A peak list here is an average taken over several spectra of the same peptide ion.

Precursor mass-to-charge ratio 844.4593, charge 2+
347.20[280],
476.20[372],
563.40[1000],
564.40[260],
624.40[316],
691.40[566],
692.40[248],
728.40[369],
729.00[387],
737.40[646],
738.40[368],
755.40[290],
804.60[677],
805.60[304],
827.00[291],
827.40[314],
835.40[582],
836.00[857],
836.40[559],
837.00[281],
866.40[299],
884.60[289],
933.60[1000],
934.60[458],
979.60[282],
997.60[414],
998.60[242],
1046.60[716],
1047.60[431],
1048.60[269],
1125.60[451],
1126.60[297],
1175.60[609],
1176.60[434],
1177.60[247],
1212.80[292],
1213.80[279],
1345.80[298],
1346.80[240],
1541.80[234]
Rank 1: TLQGLEIELQSELSK
Assignment confidence: very high
Elemental formula: C73H126N18O27
Calculated mass: 1686.9040 Da
Explained intensity: 76%
Cleavages seen: 10 of 14
Order not fixed by the main ion series: T1-Q3, G4-L5, L13-S14
Peak annotations:
347.20[280] (y3),
476.20[372] (y4),
563.40[1000] (y5),
564.40[260] (y5 isotope),
624.40[316] (b6-H2O),
691.40[566] (y6),
692.40[248] (y6 isotope),
728.40[369] (unassigned),
729.00[387] (unassigned),
737.40[646] (y13²⁺ or b7-H2O),
738.40[368] (unassigned),
755.40[290] (b7),
804.60[677] (y7),
805.60[304] (y7 isotope),
827.00[291] (unassigned),
827.40[314] (unassigned),
835.40[582] (precursor-H2O²⁺),
836.00[857] (unassigned),
836.40[559] (unassigned),
837.00[281] (unassigned),
866.40[299] (b8-H2O),
884.60[289] (b8),
933.60[1000] (y8),
934.60[458] (y8 isotope),
979.60[282] (b9-H2O),
997.60[414] (b9),
998.60[242] (b9 isotope),
1046.60[716] (y9),
1047.60[431] (y9 isotope),
1048.60[269] (unassigned),
1125.60[451] (b10),
1126.60[297] (b10 isotope),
1175.60[609] (y10),
1176.60[434] (y10 isotope),
1177.60[247] (unassigned),
1212.80[292] (b11),
1213.80[279] (b11 isotope),
1345.80[298] (y12),
1346.80[240] (y12 isotope),
1541.80[234] (b14)

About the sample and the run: The sample originates from Danio rerio. These are CID spectra. Low-resolution MS/MS; allow 0.5 m/z on fragment masses.